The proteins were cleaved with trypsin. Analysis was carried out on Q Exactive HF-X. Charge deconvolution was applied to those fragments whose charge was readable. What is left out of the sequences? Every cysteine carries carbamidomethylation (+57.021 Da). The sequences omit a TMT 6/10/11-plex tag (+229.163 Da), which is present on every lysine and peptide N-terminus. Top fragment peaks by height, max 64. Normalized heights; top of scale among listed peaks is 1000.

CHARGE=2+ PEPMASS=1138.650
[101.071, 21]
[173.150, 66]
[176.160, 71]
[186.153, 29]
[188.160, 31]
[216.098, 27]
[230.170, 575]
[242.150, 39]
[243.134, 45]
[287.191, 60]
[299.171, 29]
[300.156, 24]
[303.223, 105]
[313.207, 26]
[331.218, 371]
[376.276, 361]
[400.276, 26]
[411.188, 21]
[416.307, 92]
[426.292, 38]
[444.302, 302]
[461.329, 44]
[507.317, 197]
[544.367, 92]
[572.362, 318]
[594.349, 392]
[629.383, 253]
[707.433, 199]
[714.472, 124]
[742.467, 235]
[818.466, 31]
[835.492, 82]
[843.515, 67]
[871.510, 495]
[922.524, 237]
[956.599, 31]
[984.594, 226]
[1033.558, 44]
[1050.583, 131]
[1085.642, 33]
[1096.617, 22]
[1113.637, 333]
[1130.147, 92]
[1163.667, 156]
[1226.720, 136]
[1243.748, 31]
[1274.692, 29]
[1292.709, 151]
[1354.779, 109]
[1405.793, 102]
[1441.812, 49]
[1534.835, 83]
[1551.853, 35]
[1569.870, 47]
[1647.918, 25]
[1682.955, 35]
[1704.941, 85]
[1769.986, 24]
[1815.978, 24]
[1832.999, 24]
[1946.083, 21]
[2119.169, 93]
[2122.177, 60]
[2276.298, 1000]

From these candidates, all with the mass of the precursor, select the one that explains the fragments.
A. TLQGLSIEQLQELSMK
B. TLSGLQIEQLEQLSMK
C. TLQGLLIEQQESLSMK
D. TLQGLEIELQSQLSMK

D, which is TLQGLEIELQSQLSMK. Tally of matched b and y ions: 17 for A, 13 for B, 17 for C and 29 for D.

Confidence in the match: 0.85
Alternative assignments: TIQGLEIELQSQLSMK (0.15)
Peak labels under the best match:
* 101.071 = Imm-Q
* 216.098 = int. QS
* 230.170 = tag ion
* 242.150 = int. LQ
* 243.134 = int. LE
* 299.171 = int. LQG
* 300.156 = int. GLE
* 303.223 = a1
* 331.218 = b1
* 376.276 = y1
* 416.307 = a2
* 426.292 = b2-H2O
* 444.302 = b2
* 507.317 = y2
* 544.367 = a3
* 572.362 = b3
* 594.349 = y3
* 629.383 = b4
* 707.433 = y4
* 714.472 = a5
* 742.467 = b5
* 818.466 = y5-NH3
* 835.492 = y5
* 843.515 = a6
* 871.510 = b6
* 922.524 = y6
* 956.599 = a7
* 984.594 = b7
* 1033.558 = y7-NH3
* 1050.583 = y7
* 1085.642 = a8
* 1096.617 = b8-NH3
* 1113.637 = b8
* 1130.147 = parent-NH3++
* 1163.667 = y8
* 1226.720 = b9
* 1274.692 = y9-H2O
* 1292.709 = y9
* 1354.779 = b10
* 1405.793 = y10
* 1441.812 = b11
* 1534.835 = y11
* 1551.853 = b12-H2O
* 1569.870 = b12
* 1647.918 = y12
* 1682.955 = b13
* 1704.941 = y13
* 1769.986 = b14
* 1815.978 = y14-NH3
* 1832.999 = y14
* 1946.083 = y15
* 2276.298 = parent